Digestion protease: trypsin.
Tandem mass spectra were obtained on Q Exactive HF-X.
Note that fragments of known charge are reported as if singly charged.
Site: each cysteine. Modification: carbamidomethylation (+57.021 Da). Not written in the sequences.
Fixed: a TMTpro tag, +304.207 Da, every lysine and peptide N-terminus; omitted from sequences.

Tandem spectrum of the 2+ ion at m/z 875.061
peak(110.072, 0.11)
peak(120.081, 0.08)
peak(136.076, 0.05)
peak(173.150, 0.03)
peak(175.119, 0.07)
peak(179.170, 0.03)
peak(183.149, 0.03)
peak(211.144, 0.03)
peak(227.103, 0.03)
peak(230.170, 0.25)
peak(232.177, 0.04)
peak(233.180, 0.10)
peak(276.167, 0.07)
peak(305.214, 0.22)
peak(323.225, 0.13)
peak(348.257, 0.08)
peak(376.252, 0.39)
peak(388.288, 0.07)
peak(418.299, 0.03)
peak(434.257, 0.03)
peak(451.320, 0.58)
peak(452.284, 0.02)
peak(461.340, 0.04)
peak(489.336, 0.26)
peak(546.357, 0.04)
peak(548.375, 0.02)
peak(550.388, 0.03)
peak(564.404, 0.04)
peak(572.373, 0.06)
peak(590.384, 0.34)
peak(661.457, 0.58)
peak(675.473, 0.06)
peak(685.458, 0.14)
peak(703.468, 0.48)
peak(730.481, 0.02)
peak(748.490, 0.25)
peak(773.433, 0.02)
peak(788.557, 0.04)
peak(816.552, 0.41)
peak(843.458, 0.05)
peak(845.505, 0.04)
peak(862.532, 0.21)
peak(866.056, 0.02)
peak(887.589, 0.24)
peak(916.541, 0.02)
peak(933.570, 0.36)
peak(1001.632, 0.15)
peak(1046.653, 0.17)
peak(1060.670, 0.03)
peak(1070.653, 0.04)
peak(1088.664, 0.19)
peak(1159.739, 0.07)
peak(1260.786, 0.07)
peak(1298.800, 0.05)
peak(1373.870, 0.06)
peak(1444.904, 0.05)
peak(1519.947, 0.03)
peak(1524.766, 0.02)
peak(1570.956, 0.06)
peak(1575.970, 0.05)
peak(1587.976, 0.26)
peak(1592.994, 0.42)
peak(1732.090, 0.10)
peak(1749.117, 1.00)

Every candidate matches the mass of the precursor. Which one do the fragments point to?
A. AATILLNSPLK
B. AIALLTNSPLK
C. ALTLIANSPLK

Candidate C.

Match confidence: 99%
Fragment assignments: 183.149: internal-PL-CO, 211.144: internal-PL, 305.214: whole tag, 348.257: a1, 376.252: b1, 451.320: y1, 461.340: a2, 489.336: b2, 564.404: y2, 572.373: b3-H2O, 590.384: b3, 661.457: y3, 675.473: a4, 685.458: b4-H2O, 703.468: b4, 730.481: y4-H2O, 748.490: y4, 788.557: a5, 816.552: b5, 845.505: y5-NH3, 862.532: y5, 866.056: parent-H2O++, 887.589: b6, 916.541: y6-NH3, 933.570: y6, 1001.632: b7, 1046.653: y7, 1060.670: a8, 1070.653: b8-H2O, 1088.664: b8, 1159.739: y8, 1260.786: y9, 1298.800: b10, 1373.870: y10, 1749.117: parent